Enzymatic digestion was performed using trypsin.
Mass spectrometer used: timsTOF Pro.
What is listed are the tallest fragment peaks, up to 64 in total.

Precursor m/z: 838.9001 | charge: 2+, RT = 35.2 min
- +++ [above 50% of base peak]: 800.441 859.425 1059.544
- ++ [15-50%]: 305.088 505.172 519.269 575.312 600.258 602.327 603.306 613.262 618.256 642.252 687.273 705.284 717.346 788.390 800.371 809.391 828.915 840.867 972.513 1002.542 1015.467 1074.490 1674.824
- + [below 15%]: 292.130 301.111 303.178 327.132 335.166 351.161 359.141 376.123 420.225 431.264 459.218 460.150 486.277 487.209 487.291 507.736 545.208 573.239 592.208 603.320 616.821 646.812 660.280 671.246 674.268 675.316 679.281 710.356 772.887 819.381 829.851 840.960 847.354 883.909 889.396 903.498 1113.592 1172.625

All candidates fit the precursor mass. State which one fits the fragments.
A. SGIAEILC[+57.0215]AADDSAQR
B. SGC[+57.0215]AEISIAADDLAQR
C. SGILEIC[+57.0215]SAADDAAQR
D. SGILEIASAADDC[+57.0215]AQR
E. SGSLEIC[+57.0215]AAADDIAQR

SGC[+57.0215]AEISIAADDLAQR, choice B. Ion types: b and y; matched: 1 for A, 15 for B, 2 for C, 1 for D and 7 for E.

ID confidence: 99%
Assigned peaks: y2 at 303.178, b3 at 305.088, b4 at 376.123, y4 at 487.291, b5 at 505.172, y5 at 602.327, b6 at 618.256, b7-H2O at 687.273, b7 at 705.284, y6 at 717.346, y7 at 788.390, b8-H2O at 800.371, y8 at 859.425, b9 at 889.396, y9 at 972.513, y10 at 1059.544, y11 at 1172.625